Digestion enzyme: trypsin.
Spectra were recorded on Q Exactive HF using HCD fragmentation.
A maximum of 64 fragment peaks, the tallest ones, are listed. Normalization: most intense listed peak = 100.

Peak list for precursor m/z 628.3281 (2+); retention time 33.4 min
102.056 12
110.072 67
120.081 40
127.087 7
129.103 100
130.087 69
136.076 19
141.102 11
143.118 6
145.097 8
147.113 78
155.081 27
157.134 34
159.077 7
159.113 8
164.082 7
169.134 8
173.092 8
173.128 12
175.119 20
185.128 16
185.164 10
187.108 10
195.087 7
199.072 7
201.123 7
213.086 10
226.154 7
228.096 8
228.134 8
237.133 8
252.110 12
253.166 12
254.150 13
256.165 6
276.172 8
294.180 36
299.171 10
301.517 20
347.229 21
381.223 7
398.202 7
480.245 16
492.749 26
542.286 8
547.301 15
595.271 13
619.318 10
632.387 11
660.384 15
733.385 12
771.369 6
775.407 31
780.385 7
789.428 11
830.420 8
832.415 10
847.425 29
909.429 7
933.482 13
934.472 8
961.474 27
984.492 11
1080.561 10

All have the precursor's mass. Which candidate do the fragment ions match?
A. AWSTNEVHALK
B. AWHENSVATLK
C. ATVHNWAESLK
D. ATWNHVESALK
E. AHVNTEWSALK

ATVHNWAESLK, listed as C.

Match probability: 99%
Peak identities:
102.056	immonium E
110.072	immonium H
129.103	y1-H2O
130.087	y1-NH3
145.097	a2
147.113	y1
155.081	b2-H2O
173.092	b2
254.150	b3-H2O
347.229	y3
492.749	y8++
542.286	y9++
547.301	y5
619.318	prec-H2O++
733.385	y6
780.385	b7
830.420	y7-NH3
847.425	y7
909.429	b8
984.492	y8